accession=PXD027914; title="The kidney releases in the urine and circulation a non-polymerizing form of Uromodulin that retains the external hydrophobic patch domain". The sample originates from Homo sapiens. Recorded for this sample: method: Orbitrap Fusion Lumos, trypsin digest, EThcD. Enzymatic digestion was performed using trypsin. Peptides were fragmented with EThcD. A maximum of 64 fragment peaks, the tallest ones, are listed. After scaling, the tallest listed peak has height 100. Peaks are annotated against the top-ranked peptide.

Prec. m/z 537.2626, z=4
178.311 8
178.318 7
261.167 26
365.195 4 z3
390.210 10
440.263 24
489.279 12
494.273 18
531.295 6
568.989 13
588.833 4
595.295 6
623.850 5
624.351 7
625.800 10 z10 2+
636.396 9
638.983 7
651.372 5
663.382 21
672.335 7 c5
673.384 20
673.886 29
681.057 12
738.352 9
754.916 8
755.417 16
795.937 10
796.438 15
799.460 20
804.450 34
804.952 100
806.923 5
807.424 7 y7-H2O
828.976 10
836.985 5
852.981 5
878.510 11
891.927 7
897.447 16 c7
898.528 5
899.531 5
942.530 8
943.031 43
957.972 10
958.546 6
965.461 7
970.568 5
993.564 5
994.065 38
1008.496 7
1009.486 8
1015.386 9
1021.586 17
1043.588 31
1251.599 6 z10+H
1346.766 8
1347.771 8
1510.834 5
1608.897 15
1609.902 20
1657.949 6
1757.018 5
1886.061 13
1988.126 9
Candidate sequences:
* DTFYKQPMFYHLGHFSK, strong, 90%
Modified residues: none; Elemental formula: C103H140N24O25S; Calculated monoisotopic mass: 2145.0142 Da; Intensity explained: 6%; Bonds covered: 3 of 16; Protein: Lysosomal acid glucosylceramidase (GBA1, P04062); Protein positions: 448-464; Species: Homo sapiens; Measured neutral mass: 2145.021 Da